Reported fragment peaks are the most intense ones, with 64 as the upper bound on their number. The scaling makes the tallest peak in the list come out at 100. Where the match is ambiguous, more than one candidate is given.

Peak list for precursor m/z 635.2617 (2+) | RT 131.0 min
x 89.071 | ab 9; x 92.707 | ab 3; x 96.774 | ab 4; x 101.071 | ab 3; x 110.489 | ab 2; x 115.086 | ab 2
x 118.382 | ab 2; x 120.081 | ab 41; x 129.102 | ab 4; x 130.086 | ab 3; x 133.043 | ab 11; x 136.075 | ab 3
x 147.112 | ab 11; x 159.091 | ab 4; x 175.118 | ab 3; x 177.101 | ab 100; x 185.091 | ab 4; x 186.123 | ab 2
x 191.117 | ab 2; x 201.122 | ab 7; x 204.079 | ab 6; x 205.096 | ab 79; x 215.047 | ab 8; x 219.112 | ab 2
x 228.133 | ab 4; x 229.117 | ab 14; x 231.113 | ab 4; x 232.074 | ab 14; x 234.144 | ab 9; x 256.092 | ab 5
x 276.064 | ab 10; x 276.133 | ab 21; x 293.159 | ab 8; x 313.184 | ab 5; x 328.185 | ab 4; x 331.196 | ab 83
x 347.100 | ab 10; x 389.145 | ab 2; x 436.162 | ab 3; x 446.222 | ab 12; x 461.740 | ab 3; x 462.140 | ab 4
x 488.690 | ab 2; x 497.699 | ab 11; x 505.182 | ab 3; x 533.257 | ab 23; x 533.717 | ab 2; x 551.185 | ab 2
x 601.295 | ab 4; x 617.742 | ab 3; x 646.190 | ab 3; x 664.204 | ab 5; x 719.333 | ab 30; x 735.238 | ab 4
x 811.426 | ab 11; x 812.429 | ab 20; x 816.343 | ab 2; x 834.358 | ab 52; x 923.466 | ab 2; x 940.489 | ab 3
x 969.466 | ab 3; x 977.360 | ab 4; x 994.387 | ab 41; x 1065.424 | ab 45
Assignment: GFAC[+57.0215]DWSDPSK (prob. 0.99)
Mods: carbamidomethylation on C4; Calculated mass: 1268.5132 Da; Mass error: -3.4 ppm; Matched intensity: 81%; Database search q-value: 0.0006
Labelled peaks:
120.081: immonium F
129.102: y1-H2O
130.086: y1-NH3
133.043: immonium C(cam)
147.112: y1
159.091: immonium W
177.101: a2
185.091: internal PS
191.117: internal FA-CO
204.079: internal AC[+57.0215]-CO
205.096: b2
219.112: internal FA
232.074: internal AC[+57.0215]
234.144: y2
276.064: internal C[+57.0215]D
276.133: b3
313.184: y3-H2O
331.196: y3
347.100: internal AC[+57.0215]D
389.145: internal DWS
436.162: b4
446.222: y4
462.140: internal C[+57.0215]DW
488.690: y8-H2O^2
497.699: y8^2
533.257: y5
551.185: b5
719.333: y6
816.343: y7-H2O
834.358: y7
977.360: y8-NH3
994.387: y8
1065.424: y9

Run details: Protease: trypsin. MS instrument: Q Exactive | fragmentation: HCD.